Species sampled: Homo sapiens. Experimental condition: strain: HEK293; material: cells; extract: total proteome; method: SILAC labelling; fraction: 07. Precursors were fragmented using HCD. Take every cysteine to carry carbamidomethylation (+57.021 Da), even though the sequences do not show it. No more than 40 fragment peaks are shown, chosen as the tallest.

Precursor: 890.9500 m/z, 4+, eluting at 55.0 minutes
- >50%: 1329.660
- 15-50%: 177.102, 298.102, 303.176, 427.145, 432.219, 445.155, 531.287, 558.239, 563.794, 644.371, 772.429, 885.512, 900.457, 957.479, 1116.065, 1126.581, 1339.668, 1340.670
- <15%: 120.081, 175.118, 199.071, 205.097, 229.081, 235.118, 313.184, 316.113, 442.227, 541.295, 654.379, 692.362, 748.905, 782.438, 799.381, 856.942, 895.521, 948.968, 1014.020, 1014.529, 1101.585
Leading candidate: [Gln->pyro-Glu]-QTLKDQPSAYSKGFLNSSELSGLPAGPDREGSLK
Match probability: 90%
PTMs: cyclisation to pyroglutamate on the N-terminus
Formula: C155H246N42O54
Error: -2.4 ppm
Matched intensity: 34%
Bond coverage: 9 of 33
Source protein: Elongation factor Ts, mitochondrial (TSFM, P43897)
Residues: 150-183
Fragment matches: 1126.581: y11; 563.794: y11^2; 692.362: y14^2; 748.905: y15^2; 856.942: y17^2; 900.457: y18^2; 957.479: y19^2; 1014.020: y20^2; 1116.065: y22^2; 1340.670: y26^2; 948.968: y19-NH3^2; 432.219: b8-H2O^2; 120.081: F immonium; 1014.529: y20^2 13C